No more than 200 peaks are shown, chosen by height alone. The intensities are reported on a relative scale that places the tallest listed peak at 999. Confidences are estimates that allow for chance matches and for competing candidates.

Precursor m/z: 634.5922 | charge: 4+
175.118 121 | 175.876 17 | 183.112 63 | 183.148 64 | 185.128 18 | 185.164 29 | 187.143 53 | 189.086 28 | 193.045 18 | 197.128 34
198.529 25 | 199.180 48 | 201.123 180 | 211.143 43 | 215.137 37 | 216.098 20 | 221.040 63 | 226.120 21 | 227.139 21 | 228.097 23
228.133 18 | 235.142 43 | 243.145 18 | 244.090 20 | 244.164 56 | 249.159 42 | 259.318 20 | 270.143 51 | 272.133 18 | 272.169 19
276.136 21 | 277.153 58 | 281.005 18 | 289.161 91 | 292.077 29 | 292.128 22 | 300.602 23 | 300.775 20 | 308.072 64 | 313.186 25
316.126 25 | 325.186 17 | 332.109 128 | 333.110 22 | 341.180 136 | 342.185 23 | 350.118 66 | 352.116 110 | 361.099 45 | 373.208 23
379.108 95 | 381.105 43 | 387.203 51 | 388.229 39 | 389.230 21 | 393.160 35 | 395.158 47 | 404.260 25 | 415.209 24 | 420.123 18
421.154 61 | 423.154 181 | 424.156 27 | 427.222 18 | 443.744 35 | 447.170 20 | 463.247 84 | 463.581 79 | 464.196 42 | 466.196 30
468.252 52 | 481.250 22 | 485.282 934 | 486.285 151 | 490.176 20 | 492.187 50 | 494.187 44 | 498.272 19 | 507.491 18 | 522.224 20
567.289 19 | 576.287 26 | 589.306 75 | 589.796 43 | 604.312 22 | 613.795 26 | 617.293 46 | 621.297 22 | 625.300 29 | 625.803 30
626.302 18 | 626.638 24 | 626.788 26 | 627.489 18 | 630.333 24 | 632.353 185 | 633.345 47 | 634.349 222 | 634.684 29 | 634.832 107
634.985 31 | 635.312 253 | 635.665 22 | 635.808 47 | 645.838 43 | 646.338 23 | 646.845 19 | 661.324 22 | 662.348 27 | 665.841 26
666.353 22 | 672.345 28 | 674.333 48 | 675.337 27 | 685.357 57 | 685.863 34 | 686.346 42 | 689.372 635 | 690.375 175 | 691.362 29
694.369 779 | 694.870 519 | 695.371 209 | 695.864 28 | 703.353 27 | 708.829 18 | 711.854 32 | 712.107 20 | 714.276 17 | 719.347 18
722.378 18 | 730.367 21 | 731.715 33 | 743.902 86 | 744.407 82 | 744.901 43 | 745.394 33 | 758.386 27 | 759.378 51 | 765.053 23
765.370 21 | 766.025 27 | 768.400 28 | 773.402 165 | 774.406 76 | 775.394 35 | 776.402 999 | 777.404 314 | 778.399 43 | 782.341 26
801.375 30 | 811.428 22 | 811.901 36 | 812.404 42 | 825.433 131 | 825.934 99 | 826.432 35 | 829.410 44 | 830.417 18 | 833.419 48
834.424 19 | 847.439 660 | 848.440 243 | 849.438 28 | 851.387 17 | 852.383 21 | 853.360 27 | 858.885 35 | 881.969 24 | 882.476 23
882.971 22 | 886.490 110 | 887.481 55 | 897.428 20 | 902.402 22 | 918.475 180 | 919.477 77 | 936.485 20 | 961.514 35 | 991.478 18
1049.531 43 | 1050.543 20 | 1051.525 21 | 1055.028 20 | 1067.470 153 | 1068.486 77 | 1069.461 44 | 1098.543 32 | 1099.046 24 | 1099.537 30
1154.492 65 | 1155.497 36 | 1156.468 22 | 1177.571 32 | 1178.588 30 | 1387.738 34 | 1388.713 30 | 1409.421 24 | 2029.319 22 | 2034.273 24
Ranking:
- MKPLM[Oxidation]GVIYVPLTDKEKQWSR [0.55]
- M[Oxidation]KPLMGVIYVPLTDKEKQWSR [0.45]
Species: Homo sapiens | Observed mass: 2534.340 Da
Explained peaks for the first candidate:
175.118 y1
387.203 b7 2+
443.744 b8 2+
463.247 y11 3+
463.581 y11 3+ iso1
576.287 y4
589.306 y9 2+
630.333 p-NH3 4+
645.838 y10 2+
646.338 a6
674.333 b6
675.337 b6 iso1
685.357 y11-H2O 2+
685.863 y11-H2O 2+ iso1
689.372 y17 3+
694.369 y11 2+
694.870 y11 2+ iso1
695.371 y11 2+ iso2
743.902 y12 2+
744.407 y12 2+ iso1
773.402 b7
774.406 b7 iso1
825.433 y13 2+
825.934 y13 2+ iso1
826.432 y13 2+ iso2
833.419 y6
834.424 y6 iso1
881.969 y14 2+
882.476 y14 2+ iso1
882.971 y14 2+ iso2
886.490 b8
961.514 y7
1049.531 b9
1050.543 b9 iso1
1177.571 y9
1387.738 y11

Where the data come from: Taxon: Homo sapiens. Sample conditions: strain: HEK293; material: cell lysate; extract: GFP-Trap affinity pull-down. Cleavage enzyme: trypsin. Instrument: Q Exactive HF-X (fragmentation by HCD).